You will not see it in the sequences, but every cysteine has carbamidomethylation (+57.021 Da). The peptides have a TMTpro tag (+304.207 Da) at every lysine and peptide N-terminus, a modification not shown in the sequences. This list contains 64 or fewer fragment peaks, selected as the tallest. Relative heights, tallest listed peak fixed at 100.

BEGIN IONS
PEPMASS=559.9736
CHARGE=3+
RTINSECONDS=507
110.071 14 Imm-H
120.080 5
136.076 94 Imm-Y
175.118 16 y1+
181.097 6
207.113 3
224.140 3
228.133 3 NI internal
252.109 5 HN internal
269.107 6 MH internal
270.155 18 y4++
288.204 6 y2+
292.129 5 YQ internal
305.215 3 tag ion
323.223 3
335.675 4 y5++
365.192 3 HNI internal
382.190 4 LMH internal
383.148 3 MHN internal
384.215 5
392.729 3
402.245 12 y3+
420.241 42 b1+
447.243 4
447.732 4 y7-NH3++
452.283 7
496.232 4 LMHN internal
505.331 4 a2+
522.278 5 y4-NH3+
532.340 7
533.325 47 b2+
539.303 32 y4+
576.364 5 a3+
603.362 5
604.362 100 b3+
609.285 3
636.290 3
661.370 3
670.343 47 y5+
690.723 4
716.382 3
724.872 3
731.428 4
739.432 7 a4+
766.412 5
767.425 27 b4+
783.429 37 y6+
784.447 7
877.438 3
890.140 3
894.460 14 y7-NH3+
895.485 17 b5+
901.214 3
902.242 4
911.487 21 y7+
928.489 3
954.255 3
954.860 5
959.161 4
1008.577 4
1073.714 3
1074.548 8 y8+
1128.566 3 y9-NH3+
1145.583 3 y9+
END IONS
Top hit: DIAYQLMHNIR (confidence 99%)
Formula: C68[13C]7H121N19[15N]2O20S
Calculated monoisotopic mass: 1676.8993 Da
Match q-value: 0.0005
Taxon: Homo sapiens
Residues whose order the peaks leave open: none

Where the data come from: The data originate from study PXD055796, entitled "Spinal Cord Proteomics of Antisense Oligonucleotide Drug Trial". Sample origin: Homo sapiens. Sample conditions: run type: fraction series; material: spinal cord tissue; extract: high-pH reversed-phase peptide fraction; fraction: 06. Enzyme: trypsin. Instrument and fragmentation method: Orbitrap Astral, HCD.